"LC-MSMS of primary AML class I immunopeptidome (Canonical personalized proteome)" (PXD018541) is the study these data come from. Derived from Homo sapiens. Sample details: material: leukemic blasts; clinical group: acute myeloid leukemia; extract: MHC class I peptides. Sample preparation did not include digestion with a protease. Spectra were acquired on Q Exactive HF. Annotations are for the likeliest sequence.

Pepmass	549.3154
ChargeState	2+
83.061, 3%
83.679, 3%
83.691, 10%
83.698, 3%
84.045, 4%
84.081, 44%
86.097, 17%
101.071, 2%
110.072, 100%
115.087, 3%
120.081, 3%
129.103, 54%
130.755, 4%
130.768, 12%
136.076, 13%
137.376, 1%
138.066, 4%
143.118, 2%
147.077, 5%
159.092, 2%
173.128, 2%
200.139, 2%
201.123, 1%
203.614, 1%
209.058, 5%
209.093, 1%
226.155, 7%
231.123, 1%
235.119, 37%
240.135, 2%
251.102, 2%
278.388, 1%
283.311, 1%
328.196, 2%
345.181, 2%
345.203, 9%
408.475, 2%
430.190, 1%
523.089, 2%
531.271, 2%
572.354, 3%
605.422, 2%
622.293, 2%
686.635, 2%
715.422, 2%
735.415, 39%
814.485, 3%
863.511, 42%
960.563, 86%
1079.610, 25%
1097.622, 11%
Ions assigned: immonium H = 110.072 | y9 = 960.563 | immonium K-NH3 = 84.081 | y8 = 863.511 | y7 = 735.415 | b2 = 235.119 | immonium L/I = 86.097 | immonium Y = 136.076 | p = 1097.622 | b3-H2O = 345.203 | int(PK) = 226.155 | y2 = 147.077 | y6 = 572.354 | int(PKYRIG) = 715.422
Likeliest peptide: HPKYRIGVGA (very high, 99%)
Mods: none
Molecular formula: C50H80N16O12
Precursor error: +1.9 ppm
Matched intensity: 70%
Bonds covered: 5 of 9
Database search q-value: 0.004
From protein: Core histone macro-H2A.1 (MACROH2A1, O75367)
Location: 36-45
Precursor neutral mass: 1096.616 Da